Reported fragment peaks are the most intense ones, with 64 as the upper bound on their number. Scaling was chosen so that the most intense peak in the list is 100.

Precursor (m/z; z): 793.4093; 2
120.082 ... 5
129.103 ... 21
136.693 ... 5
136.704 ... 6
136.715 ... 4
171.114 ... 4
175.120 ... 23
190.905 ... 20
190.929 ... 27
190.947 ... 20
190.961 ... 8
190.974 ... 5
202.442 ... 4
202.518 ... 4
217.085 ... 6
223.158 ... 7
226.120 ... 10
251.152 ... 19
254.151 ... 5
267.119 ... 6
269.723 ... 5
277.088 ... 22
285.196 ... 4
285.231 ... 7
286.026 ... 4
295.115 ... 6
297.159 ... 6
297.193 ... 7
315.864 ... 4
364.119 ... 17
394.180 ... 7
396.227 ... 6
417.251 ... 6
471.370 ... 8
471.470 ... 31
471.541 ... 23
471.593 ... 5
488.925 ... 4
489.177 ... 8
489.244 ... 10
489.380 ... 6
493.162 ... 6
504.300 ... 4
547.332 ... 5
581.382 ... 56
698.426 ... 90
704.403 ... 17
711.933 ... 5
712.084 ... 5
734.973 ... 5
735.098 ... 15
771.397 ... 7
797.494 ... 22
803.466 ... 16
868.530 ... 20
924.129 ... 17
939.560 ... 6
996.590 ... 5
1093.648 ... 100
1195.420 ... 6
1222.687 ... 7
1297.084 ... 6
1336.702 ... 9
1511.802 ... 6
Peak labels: 417.251 -> y3, 698.426 -> y6, 797.494 -> y7, 868.530 -> y8, 939.560 -> y9, 996.590 -> y10, 1093.648 -> y11, 547.332 -> y11^2, 1222.687 -> y12, 217.085 -> b2, 364.119 -> b3, 493.162 -> b4, 226.120 -> int PGA, 297.159 -> int PGAA, 396.227 -> int PGAAV
Peptide call: SEM(+15.99)EPGAAVPALRLE - almost certain, 99%
Molecular formula: C67H112N18O24S; Precursor error: +14.0 ppm; Bond coverage: 9 of 14; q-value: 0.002; Protein: Structure-specific endonuclease subunit SLX4 (SLX4, Q8IY92); Species: Homo sapiens; Precursor neutral mass: 1584.804 Da

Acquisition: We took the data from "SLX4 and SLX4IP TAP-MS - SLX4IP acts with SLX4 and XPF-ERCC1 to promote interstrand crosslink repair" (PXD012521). This sample is of Homo sapiens origin. Experimental condition: strain: HEK293T; material: cells; treatment: mitomycin C; dose: 100 ng/ml; time: 24 h; extract: tandem affinity purification (streptavidin and S-protein beads). The protease here was trypsin. MS instrument: Q Exactive | fragmentation: HCD.